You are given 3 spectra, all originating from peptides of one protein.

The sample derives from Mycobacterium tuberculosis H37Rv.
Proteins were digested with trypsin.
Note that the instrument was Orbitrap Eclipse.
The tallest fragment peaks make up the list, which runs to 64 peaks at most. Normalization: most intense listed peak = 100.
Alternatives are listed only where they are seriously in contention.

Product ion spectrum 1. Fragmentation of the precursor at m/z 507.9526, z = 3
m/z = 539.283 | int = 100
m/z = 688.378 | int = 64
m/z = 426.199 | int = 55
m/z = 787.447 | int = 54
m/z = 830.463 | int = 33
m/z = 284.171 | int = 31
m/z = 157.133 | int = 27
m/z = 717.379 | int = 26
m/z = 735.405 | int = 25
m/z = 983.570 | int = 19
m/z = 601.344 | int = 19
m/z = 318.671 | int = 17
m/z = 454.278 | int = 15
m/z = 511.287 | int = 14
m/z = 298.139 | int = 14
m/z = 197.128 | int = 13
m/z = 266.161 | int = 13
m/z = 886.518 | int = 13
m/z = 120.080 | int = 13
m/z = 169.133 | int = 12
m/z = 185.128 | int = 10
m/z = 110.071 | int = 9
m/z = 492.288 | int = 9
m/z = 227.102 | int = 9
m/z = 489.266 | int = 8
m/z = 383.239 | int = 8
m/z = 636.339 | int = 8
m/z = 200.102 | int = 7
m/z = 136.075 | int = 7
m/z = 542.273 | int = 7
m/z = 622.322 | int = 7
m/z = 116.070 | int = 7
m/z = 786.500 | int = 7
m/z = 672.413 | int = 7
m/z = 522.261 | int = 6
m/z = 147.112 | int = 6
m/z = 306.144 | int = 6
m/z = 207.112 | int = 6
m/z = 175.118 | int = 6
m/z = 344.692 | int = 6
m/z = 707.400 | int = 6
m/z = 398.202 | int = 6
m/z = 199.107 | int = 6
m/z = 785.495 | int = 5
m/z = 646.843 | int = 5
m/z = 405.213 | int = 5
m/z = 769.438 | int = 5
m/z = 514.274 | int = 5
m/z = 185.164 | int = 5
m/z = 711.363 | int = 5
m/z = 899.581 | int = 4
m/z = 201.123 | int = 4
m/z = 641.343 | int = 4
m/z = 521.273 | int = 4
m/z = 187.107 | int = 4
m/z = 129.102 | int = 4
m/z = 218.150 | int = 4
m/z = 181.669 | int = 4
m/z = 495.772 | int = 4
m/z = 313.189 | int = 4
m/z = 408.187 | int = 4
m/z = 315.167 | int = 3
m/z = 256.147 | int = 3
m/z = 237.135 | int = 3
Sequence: PEAQIPVVSFAVHK (99%)
Ions assigned: b(5) at 539.283, y(6) at 688.378, b(4) at 426.199, y(7) at 787.447, y(2) at 284.171, b(7) at 735.405, y(9) at 983.570, y(5) at 601.344, y(4) at 454.278, a(5) at 511.287, b(3) at 298.139, int(PV) at 197.128, y(2)-18 at 266.161, y(8) at 886.518, imm(F) at 120.080, int(PV-28) at 169.133, imm(H) at 110.071, y(9)^2 at 492.288, b(2) at 227.102, y(3) at 383.239, b(6) at 636.339, int(AQ) at 200.102, b(5)-17 at 522.261, y(1) at 147.112, int(SFA) at 306.144, y(6)^2 at 344.692, a(4) at 398.202, a(2) at 199.107, int(VSFA) at 405.213, y(7)-18 at 769.438, b(5)-18 at 521.273, int(VS) at 187.107, y(1)-18 at 129.102, int(AQI) at 313.189, b(4)-18 at 408.187, int(VH) at 237.135

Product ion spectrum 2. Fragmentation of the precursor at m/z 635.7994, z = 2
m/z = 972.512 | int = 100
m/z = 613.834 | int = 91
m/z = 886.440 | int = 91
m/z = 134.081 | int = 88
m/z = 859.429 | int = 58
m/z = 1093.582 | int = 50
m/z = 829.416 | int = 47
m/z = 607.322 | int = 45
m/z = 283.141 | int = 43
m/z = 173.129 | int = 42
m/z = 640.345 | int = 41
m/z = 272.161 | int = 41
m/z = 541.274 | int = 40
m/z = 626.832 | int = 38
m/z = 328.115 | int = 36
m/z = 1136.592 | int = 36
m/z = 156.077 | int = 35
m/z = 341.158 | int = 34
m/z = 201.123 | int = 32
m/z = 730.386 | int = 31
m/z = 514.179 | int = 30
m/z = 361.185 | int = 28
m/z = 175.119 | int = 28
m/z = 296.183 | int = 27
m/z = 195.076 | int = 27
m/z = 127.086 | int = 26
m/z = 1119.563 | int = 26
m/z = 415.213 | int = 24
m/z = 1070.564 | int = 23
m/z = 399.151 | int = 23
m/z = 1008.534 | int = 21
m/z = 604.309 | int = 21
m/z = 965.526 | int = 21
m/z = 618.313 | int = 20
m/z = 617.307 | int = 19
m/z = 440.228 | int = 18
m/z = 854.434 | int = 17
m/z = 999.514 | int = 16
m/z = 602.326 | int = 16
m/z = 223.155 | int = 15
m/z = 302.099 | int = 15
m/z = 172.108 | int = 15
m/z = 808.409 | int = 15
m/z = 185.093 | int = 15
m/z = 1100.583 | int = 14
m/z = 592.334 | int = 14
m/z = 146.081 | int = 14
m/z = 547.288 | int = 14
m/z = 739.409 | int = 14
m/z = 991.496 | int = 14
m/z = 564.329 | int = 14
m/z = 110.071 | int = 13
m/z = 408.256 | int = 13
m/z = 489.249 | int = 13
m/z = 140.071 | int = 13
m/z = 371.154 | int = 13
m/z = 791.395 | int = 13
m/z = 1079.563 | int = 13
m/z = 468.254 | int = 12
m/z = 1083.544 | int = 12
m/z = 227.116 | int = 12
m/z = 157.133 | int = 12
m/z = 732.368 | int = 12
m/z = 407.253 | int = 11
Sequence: ETDADVVTVNAH (99%)
Ions assigned: y(6) at 640.345, y(5) at 541.274, b(3)-18 at 328.115, y(1) at 156.077, y(3) at 341.158, b(5)-18 at 514.179, b(4)-18 at 399.151, y(4) at 440.228, y(8) at 854.434, y(7) at 739.409, imm(H) at 110.071, y(2) at 227.116

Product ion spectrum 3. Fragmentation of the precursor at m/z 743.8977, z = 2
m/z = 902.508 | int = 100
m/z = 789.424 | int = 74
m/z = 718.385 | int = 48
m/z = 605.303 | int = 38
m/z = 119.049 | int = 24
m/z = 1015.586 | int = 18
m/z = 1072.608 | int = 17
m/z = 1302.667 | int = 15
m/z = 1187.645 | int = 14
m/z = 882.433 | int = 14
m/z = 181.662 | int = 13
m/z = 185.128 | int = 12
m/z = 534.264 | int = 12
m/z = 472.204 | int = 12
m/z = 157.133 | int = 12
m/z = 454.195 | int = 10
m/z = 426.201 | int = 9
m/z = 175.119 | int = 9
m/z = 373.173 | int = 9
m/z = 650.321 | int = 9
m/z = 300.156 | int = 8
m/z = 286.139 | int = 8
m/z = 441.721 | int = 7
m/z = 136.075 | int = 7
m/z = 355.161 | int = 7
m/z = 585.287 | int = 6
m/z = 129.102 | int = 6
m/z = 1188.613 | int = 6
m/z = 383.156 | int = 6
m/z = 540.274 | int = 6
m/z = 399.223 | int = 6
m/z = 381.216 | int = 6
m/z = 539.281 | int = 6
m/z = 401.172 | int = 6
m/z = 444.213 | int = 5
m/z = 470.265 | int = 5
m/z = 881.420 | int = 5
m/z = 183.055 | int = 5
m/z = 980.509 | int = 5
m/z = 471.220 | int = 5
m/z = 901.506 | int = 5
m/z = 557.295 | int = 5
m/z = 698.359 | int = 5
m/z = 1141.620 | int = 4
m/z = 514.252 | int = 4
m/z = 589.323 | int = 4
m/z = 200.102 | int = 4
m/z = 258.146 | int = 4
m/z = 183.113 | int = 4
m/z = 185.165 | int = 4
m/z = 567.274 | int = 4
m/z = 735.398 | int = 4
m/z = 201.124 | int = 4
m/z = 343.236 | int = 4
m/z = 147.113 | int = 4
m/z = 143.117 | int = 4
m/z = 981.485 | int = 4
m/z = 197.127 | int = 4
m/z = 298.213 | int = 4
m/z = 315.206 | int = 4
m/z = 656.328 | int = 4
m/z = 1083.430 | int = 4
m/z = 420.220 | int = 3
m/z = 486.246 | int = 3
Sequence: LADN(deam)GILAIANTGSR (99%)
Ions assigned: y(9) at 902.508, y(8) at 789.424, y(7) at 718.385, y(6) at 605.303, y(10) at 1015.586, y(11) at 1072.608, y(13) at 1302.667, y(12) at 1187.645, b(2) at 185.128, y(5) at 534.264, b(5) at 472.204, a(2) at 157.133, b(5)-18 at 454.195, y(1) at 175.119, b(3) at 300.156, int(N(deam)GI) at 286.139, b(6) at 585.287, int(N(deam)GIL) at 399.223, a(5) at 444.213, a(6) at 557.295, b(6)-18 at 567.274, int(ILA) at 298.213, y(4) at 420.220

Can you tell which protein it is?
Uncharacterized protein Rv3778c (Rv3778c, P9WQ67).

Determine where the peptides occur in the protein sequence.
ETDADVVTVNAH (207-218), PEAQIPVVSFAVHK (323-336), LADNGILAIANTGSR (346-360).

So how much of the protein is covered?
Residue count: 41 covered of 398 total (10%).